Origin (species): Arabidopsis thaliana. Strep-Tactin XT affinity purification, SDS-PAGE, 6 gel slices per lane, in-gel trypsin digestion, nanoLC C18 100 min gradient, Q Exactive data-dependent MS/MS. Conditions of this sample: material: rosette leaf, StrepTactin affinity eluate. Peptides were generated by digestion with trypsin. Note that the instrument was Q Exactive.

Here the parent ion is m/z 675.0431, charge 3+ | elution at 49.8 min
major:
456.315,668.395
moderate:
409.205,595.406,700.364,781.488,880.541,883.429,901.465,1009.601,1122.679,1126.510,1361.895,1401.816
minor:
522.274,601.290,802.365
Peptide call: GGSPGDLFAVIEVIPDPVLK - strong, 90%
PTMs: none
Molecular formula: C94H151N21O28
Bond coverage: 7 of 19
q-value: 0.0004
Observed mass: 2022.107 Da
Order not fixed by the main ion series: G1-A9, P15-D16, P17-K20
Peak labels:
409.205: internal PDPV
456.315: y4
668.395: y6
781.488: y7
802.365: b9
880.541: y8
883.429: b10-H2O
1009.601: y9
1122.679: y10